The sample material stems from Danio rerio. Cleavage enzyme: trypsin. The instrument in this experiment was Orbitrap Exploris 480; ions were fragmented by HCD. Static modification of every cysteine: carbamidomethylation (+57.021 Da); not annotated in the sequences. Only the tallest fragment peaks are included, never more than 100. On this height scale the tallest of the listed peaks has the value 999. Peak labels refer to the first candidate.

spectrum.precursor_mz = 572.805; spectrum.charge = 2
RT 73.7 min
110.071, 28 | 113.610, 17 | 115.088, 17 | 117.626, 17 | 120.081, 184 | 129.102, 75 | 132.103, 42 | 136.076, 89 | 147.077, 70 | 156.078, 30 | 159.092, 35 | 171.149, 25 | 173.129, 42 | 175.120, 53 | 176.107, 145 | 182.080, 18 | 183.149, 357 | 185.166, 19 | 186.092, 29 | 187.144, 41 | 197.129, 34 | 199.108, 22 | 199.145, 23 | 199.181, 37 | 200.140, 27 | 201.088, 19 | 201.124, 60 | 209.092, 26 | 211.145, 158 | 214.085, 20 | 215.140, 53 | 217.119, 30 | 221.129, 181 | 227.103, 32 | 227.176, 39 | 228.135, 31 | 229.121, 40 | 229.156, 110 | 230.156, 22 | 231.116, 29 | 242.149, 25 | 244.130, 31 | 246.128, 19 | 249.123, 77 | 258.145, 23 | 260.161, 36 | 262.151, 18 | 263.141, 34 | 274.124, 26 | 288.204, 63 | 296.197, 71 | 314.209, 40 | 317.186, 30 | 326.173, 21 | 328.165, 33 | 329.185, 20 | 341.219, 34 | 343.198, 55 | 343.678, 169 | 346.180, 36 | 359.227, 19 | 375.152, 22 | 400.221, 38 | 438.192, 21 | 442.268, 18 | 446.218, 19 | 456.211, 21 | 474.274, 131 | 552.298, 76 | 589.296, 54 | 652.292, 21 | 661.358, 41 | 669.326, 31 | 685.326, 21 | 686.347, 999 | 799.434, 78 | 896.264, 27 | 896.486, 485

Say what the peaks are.
y1 175.120, y2 288.204, y4 474.274, y5 589.296, y6 686.347, y6++ 343.678, y7 799.434, y7++ 400.221, y8 896.486, b2 249.123, b3 346.180, y6-NH3 669.326, b2-H2O 231.116, b3-H2O 328.165, a2 221.129, internal PL-CO 183.149, internal TP 199.108, internal PL 211.145, internal LPD 326.173, F immonium 120.081

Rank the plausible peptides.
1. FTPLPDGELR: 0.99

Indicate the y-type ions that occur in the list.
y1, y2, y4, y5, y6, y7 and y8.

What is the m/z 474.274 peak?
The ion y4 gives the peak at m/z 474.274; it corresponds to the last 4 residues (GELR), charge 1+.

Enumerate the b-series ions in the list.
b2 and b3.

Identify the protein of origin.
CAAX prenyl protease (zmpste24, Q802Z1), residues 221 to 230.